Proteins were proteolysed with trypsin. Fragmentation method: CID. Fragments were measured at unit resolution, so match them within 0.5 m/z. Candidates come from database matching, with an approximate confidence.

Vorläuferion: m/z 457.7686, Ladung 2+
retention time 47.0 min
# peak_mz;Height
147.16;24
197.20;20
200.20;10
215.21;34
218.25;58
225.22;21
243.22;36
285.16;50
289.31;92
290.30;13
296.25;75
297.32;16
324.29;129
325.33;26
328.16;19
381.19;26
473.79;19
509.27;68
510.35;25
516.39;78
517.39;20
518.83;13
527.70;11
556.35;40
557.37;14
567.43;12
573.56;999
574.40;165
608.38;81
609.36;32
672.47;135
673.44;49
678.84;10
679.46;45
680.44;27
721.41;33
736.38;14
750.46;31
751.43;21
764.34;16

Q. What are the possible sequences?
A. ELVGQVAAK
Estimated confidence: 99%

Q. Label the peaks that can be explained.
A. y1 147.16, a2 215.21, y2 218.25, b2-H2O 225.22, b2 243.22, y3 289.31, b3-H2O 324.29, b5-H2O 509.27, y5 516.39, y5 isotope 517.39, y6-NH3 556.35, y6-NH3 isotope 557.37, y6 573.56, y6 isotope 574.40, b6-H2O 608.38, y7 672.47, y7 isotope 673.44, b7-H2O 679.46, b8-H2O 750.46

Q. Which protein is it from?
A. Large ribosomal subunit protein uL6 (rplF, Q6MJ27, Bdellovibrio bacteriovorus), residues 140 to 148.

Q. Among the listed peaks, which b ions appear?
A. b2.